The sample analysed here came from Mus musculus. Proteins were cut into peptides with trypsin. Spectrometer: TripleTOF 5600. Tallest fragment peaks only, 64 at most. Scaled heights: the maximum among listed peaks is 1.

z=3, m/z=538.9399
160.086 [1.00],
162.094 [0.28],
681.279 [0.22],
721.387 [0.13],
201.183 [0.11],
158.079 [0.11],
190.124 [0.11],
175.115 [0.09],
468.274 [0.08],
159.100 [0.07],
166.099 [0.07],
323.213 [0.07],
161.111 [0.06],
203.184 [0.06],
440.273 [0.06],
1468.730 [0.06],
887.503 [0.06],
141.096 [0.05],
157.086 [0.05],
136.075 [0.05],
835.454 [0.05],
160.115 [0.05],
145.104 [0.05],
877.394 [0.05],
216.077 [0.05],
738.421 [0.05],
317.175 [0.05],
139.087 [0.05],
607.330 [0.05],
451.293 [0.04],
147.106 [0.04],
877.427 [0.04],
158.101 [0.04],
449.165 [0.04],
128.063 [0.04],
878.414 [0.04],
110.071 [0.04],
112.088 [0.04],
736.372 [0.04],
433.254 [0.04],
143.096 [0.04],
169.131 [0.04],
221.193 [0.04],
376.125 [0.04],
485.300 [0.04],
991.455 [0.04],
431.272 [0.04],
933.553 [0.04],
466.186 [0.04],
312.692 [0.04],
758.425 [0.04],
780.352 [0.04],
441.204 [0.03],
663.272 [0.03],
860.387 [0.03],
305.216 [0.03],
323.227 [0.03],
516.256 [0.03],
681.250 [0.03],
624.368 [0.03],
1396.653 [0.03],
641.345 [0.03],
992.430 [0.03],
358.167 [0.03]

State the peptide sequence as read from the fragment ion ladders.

With m/z 538.9399 and charge 3+, the precursor has a neutral mass of 1613.798 Da.

y series from the C-terminal end, starting value H2O + H+ (19.018):
y1 175.115: +156.097 = R
y3 466.186: +291.071 = a gap (could be C(+57.02) + M, in either order)
y5 681.279: +215.093 = a gap (could be N + T, or Q + S, in either order)
y6 780.352: +99.073 = V
y7 877.394: +97.042 = P
y8 991.455: +114.061 = N
The gap from the last y ion to the whole peptide (MH+) is 623.35, which corresponds to a gap (could be R + Y, after taking off the terminal +304.21, in either order)

b-ion ladder, read starting at the N-terminus, from a single proton (1.007):
b1 468.274: +467.267 = Y with the terminal +304.21
b2 624.368: +156.094 = R
b3 738.421: +114.053 = N

Combined: (itraq8)-YRNPV{215.093}{291.071}R. These steps give only the mass of each gap.

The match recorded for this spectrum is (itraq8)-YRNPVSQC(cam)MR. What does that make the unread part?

215.093: SQ, 215.091 by calculation
291.071: C(cam)M, 291.071 by calculation
Peptide mass: 1613.807 Da (calculated).

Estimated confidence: firm
Fragment ions: 112.088 = imm R-NH3 | 136.075 = imm Y | 175.115 = y1 | 312.692 = b2^2+ | 376.125 = int SQC(cam) | 440.273 = a1 | 449.165 = y3-NH3 | 466.186 = y3 | 468.274 = b1 | 624.368 = b2 | 663.272 = y5-H2O | 681.279 = y5 | 721.387 = b3-NH3 | 738.421 = b3 | 780.352 = y6 | 860.387 = y7-NH3 | 877.394 = y7 | 991.455 = y8